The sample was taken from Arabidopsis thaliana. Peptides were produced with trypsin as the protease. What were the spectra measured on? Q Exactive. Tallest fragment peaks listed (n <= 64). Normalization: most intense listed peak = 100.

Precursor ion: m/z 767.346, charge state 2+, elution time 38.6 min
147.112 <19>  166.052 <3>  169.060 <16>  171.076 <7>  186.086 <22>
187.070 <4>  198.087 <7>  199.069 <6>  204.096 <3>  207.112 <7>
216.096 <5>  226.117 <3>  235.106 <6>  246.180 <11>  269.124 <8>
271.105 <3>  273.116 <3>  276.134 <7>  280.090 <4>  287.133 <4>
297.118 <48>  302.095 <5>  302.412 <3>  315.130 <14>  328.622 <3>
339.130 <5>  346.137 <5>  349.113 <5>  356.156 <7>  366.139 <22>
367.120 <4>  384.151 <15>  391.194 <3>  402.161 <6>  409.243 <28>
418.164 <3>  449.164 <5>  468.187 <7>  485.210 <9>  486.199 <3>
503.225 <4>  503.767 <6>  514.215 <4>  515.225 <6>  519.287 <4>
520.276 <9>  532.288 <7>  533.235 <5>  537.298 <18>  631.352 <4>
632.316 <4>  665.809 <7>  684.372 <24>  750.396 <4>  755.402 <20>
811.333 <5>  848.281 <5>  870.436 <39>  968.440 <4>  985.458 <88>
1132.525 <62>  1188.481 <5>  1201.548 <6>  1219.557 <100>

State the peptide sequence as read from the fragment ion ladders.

Precursor at m/z 767.346 and 2+, hence neutral mass 1532.677 Da.

The y series is read from the C-terminus and starts from water plus a proton (19.018):
y1 147.112: +128.094 = K
y2 246.180: +99.068 = V
y3 409.243: +163.063 = Y
y4 537.298: +128.055 = Q
y5 684.372: +147.074 = F
y6 755.402: +71.030 = A
y7 870.436: +115.034 = D
y8 985.458: +115.022 = D
y9 1132.525: +147.067 = F
y10 1219.557: +87.032 = S
Delta (MH+ - last y): 314.13 = a gap consistent with Q + W

The b ladder begins at 1.007 (a proton) and is read from the N-terminus:
b? 187.070: +186.063 = a gap consistent with W, or A + D, or E + G
b? 315.130: +128.060 = Q
b? 402.161: +87.031 = S

Reading, N- to C-terminus: (186.063 Da)QSFDDAFQYVK (unresolved stretches are given as masses).

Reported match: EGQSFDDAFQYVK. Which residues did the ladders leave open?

- EG: calculated 186.064, observed 186.063
Total: 1532.678 Da calculated, 1532.677 Da from the precursor.

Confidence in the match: 0.99
Explained peaks: 147.11 y1; 169.06 b2-18; 186.09 GQ internal; 187.07 b2; 198.09 QS-18 internal; 207.11 SF-28 internal; 216.10 QS internal; 235.11 SF internal; 246.18 y2; 273.12 GQS internal; 276.13 FQ internal; 287.13 a3; 297.12 b3-18; 302.10 DDA internal; 315.13 b3; 384.15 b4-18; 391.19 QYV internal; 402.16 b4; 409.24 y3; 449.16 FDDA internal; 519.29 y4-18; 520.28 y4-17; 537.30 y4; 684.37 y5; 755.40 y6; 870.44 y7; 968.44 y8-17; 985.46 y8; 1132.53 y9; 1201.55 y10-18; 1219.56 y10